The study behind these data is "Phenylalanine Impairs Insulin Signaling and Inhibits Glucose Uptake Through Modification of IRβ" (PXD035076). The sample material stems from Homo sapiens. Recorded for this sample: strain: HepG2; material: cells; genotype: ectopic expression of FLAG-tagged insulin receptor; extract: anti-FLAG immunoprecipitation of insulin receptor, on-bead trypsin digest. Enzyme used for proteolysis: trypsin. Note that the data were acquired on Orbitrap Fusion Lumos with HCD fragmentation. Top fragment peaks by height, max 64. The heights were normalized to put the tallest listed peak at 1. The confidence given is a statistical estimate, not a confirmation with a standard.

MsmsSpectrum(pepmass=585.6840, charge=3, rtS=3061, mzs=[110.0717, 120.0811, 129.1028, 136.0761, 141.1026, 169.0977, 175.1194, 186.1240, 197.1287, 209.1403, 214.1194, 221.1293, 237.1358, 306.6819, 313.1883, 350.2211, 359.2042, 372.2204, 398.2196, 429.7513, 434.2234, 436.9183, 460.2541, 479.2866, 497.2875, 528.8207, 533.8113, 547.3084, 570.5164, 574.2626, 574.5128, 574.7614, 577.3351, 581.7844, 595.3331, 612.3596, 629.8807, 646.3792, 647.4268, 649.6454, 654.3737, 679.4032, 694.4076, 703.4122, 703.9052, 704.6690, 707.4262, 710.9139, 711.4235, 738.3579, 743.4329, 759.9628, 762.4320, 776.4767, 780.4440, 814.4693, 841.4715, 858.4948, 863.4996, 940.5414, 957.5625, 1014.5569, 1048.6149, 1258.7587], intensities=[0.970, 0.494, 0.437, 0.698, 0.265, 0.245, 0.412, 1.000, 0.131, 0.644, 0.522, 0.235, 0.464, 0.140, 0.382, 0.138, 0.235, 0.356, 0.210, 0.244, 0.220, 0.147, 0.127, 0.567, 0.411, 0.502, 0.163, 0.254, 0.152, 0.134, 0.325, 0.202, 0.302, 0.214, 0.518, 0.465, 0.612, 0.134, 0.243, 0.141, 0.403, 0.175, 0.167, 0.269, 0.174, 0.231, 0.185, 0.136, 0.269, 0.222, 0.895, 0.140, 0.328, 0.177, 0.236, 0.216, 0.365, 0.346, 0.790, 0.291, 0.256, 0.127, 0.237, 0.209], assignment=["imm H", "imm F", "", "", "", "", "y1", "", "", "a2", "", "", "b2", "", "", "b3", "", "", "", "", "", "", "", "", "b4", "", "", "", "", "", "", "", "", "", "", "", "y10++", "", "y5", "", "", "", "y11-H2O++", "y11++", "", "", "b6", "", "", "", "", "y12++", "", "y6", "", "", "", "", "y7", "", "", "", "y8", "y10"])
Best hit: HVLFPLK[+57.0215]SEFVILR
Posterior probability: 0.90
PTMs: carbamidomethylation on K7
Elemental formula: C85H135N21O19
Calculated mass: 1754.0243 Da
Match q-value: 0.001
From protein: Tyrosine--tRNA ligase, cytoplasmic (YARS1, P54577)
Taxon: Homo sapiens